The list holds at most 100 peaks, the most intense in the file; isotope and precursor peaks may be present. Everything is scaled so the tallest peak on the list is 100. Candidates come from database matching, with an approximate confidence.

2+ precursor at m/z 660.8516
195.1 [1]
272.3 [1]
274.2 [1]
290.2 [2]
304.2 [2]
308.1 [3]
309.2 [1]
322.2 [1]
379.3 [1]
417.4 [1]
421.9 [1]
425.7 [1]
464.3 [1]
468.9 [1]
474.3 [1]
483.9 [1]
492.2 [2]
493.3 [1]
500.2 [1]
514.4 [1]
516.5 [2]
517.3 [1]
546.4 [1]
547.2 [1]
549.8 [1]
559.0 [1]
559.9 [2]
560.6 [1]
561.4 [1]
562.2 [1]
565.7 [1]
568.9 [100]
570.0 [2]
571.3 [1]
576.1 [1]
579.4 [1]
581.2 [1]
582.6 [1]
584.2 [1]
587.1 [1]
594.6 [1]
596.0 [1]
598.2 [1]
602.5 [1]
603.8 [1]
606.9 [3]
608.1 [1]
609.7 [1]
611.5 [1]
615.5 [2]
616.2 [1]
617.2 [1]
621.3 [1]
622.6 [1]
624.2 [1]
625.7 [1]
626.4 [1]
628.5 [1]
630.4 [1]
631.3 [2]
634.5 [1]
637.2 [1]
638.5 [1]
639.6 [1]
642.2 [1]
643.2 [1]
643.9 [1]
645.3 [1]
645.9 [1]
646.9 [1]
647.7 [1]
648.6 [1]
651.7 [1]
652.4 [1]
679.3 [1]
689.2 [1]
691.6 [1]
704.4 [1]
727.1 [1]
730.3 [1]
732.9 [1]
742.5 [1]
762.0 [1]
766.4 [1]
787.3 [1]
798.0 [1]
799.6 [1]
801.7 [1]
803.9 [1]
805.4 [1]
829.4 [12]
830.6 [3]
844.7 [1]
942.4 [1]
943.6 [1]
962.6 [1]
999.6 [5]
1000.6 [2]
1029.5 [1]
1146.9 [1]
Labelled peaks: y7 at 829.4 | y9 at 999.6 | y10++ at 568.9 | b5 at 492.2 | y10-H2O++ at 559.9 | b3-H2O at 304.2 | b5 iso1 at 493.3 | y7 iso1 at 830.6 | y9 iso1 at 1000.6
Proposed sequence: SPHGIPTDLLDR
Estimated confidence: 0.99
Modifications: none | Elemental formula: C57H93N17O19 | Calculated mass: 1319.6834 Da | Intensity explained: 73% | Bond coverage: 3 of 11 | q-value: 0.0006 | Source protein: RuvB-like helicase (Tb04.2L9.390, Q581V4) | Protein's organism: Trypanosoma brucei | Measured neutral mass: 1319.689 Da | Order not shown by the fragments: S1-P2, G4-I5, P6-R12

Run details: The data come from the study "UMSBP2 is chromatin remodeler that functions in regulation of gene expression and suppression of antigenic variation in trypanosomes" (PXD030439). Organism: Trypanosoma brucei. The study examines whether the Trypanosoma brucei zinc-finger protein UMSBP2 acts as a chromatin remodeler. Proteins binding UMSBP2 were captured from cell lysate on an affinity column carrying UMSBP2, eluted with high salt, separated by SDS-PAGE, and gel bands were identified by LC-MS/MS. Peptides were produced with trypsin as the protease. Run on LTQ Orbitrap, fragmented with CID. Expect fragment mass errors of up to 0.5 m/z.